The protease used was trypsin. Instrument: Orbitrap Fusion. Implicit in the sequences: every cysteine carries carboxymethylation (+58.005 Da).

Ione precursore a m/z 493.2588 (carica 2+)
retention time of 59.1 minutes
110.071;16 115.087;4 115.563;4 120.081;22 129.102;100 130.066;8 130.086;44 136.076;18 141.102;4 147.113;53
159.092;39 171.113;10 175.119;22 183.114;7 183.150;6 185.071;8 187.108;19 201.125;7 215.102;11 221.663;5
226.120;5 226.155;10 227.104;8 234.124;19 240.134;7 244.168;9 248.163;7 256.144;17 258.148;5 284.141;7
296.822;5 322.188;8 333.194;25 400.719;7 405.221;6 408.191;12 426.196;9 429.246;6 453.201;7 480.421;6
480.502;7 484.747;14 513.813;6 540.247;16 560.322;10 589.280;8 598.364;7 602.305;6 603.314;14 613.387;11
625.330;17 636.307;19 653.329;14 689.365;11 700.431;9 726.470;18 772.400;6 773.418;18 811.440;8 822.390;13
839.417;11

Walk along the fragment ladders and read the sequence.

The precursor's neutral mass is 984.503 Da, given m/z 493.2588 and charge 2+.

y ladder from the C-terminus, baseline water + proton = 19.018:
y1 147.113: +128.095 = K
y2 333.194: +186.081 = W
y4 560.322: +227.128 = a gap (could be A + R, or L/I + N, or Q + V, in either order)
y5 689.365: +129.043 = E
From the final y ion to the whole peptide (MH+): 296.15 = a stretch that the mass alone does not identify

The b-ion series, read from the N-terminus, with a start of 1.007 (one proton):
b? 426.196: +425.189 = a stretch that the mass alone does not identify
b? 540.247: +114.051 = N
b? 653.329: +113.082 = L/I
b? 839.417: +186.088 = W
How far from the last b ion to MH+ minus water? 128.08 = K

What the steps support is {296.15}ENLWK; they leave the rest open. Read L as L or I.

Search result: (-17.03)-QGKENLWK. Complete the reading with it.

(-17.03)-QGK weighs 296.148, for the gap of 296.15.
The whole peptide comes to 984.503 Da, against 984.503 measured.

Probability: 99%
Ion assignments: 129.102 y1-H2O, 147.113 y1, 130.086 y1-NH3, 159.092 imm. W, 333.194 y2, 636.307 b6-NH3, 625.330 a6, 540.247 b5, 484.747 parent-NH3²⁺, 653.329 b6, 822.390 b7-NH3, 408.191 b4-H2O, 689.365 y5, 839.417 b7, 560.322 y4, 426.196 b4, 400.719 y6-NH3²⁺, 429.246 y3-NH3